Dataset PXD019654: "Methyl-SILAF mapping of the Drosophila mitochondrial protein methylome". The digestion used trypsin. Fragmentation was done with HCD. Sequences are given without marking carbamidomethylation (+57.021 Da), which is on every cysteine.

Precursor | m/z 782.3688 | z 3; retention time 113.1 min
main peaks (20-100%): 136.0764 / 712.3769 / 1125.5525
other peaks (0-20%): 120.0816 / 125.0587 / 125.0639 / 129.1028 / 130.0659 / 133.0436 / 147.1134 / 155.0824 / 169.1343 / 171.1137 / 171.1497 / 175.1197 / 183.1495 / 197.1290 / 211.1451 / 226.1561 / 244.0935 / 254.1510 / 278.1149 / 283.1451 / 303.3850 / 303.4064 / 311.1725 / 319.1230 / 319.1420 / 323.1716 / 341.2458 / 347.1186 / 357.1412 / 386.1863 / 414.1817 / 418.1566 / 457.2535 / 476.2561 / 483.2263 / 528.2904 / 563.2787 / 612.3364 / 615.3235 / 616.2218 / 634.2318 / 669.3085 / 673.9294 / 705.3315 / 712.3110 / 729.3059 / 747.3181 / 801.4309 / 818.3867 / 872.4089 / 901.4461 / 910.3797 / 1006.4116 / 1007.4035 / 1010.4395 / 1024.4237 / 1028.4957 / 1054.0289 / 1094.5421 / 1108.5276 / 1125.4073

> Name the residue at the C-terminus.
Residue: arginine (R).

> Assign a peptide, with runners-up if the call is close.
#1 CWASEIYNPVPGVCPSAPANR (0.99)

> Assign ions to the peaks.
  133.0436 a1
  136.0764 immonium Y
  155.0824 internal PG
  169.1343 internal PV-CO
  175.1197 y1
  197.1290 internal PV
  254.1510 internal VPG
  278.1149 internal YN
  311.1725 internal NPV
  319.1230 a2
  347.1186 b2
  414.1817 internal PGVC
  418.1566 b3
  457.2535 y4
  528.2904 y5
  563.2787 y11 2+
  615.3235 y6
  616.2218 b5-H2O
  634.2318 b5
  712.3769 y7
  729.3059 b6-H2O
  747.3181 b6
  872.4089 y8
  910.3797 b7
  1006.4116 b8-H2O
  1007.4035 b8-NH3
  1024.4237 b8
  1028.4957 y10
  1108.5276 y11-NH3
  1125.5525 y11

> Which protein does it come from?
3-hydroxyisobutyrate dehydrogenase, mitochondrial (Hibadh, Q9V8M5), residues 238 to 258 (other genes whose proteins hold it: 1).

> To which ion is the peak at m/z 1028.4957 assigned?
That's y10 at m/z 1028.4957, in other words the last 10 residues (GVCPSAPANR), charge 1+.

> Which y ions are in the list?
y1, y4, y5, y6, y7, y8, y10 and y11.